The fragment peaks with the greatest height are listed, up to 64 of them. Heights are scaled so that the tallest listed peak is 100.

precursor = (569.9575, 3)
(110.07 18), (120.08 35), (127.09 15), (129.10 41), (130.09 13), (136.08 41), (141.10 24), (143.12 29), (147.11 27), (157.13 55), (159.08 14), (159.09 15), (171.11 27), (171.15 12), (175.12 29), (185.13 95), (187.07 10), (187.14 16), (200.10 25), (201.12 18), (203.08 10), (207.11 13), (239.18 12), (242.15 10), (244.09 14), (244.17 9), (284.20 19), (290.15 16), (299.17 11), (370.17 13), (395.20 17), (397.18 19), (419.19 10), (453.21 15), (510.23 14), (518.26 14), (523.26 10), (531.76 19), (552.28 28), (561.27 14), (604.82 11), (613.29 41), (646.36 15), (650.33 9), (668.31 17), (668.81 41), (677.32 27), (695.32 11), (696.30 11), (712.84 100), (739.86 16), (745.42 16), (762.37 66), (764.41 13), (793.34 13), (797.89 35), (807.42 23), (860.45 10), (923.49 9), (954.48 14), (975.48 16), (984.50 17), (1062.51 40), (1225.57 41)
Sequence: IAVAQYSDDVKVES[+27.9949]R
Match confidence: 90%
Alternatives: none in contention
Elemental formula: C73H118N20O27
Monoisotopic mass: 1706.8475 Da
Mass error: +1.8 ppm
Intensity explained: 59%
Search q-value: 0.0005
Protein: Collagen alpha-3(VI) chain (COL6A3, P12111)
Precursor neutral mass: 1706.851 Da
Order taken from the database: none
Matched peaks:
136.08  imm(Y)
143.12  int AV-CO
157.13  a2
171.11  int AV
175.12  y1
185.13  b2
200.10  int AQ
242.15  int AVA
284.20  b3
290.15  y2
299.17  int VAQ
419.19  y3
518.26  y4
531.76  y9++
613.29  y10++
646.36  b6
668.31  y11-H2O++
668.81  y11-NH3++
677.32  y11++
712.84  y12++
745.42  y6
762.37  y13++
797.89  y14++
860.45  y7
975.48  y8
1062.51  b10
1225.57  y10

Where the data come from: The sample was taken from Homo sapiens. Proteolysis: trypsin. Run on Orbitrap Fusion Lumos.